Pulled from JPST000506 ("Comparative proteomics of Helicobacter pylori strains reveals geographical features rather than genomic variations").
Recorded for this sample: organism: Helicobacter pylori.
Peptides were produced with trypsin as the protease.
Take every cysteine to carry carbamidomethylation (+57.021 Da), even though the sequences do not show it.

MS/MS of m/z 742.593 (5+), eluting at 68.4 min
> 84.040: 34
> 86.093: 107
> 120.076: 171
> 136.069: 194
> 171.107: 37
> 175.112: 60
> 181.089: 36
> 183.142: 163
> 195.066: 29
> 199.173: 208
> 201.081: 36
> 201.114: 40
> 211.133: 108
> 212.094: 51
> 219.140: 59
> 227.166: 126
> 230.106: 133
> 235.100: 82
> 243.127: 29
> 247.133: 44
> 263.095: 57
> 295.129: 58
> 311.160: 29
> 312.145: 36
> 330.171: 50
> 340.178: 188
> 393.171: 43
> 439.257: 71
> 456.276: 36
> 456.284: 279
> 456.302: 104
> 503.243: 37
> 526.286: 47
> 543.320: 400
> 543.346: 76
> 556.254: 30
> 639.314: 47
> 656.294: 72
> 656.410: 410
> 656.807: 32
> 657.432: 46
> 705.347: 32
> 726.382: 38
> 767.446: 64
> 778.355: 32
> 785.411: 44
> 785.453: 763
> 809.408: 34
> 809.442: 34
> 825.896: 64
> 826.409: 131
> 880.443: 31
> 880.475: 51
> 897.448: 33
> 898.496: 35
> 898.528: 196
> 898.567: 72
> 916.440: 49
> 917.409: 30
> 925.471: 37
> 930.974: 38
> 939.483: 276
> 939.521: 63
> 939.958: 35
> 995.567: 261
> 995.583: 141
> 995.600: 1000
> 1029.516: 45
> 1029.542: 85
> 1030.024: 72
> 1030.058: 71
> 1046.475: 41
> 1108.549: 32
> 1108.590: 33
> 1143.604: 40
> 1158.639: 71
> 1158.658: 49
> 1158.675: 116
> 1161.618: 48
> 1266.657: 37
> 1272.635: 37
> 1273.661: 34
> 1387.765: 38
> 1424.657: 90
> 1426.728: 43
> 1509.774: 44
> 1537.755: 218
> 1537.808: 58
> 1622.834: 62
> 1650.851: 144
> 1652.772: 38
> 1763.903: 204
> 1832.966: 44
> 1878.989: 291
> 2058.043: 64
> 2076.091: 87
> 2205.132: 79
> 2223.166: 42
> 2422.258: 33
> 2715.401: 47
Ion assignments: 86.093 imm(L/I), 199.173 a2, 330.171 EIS internal, 439.257 y4-NH3, 456.302 y4, 503.243 YPIE internal, 526.286 y5-NH3, 543.320 y5, 656.410 y6, 705.347 b12++, 767.446 y7-H2O, 785.453 y7, 825.896 b14++, 897.448 b8, 898.528 y8, 930.974 b16-NH3++, 939.483 b16++, 995.583 y9, 1029.516 b18-H2O++, 1030.024 b18-NH3++, 1030.058 y18++, 1143.604 b10, 1158.658 y10, 1161.618 b20++, 1272.635 b11, 1387.765 y12, 1537.755 b13, 1622.834 a14, 1650.851 b14, 1763.903 b15, 2058.043 b18-H2O, 2076.091 b18, 2205.132 b19-H2O, 2223.166 b19
Suggested sequence: LLAEAFDHFVEHQLINPTFVTQYPIEISPLAR
Chance of being right: 99%
Modifications: none; Molecular formula: C174H262N42O48; Matched intensity: 44%; Bond coverage: 18 of 31; Protein: Lysine--tRNA ligase (lysS, P56126)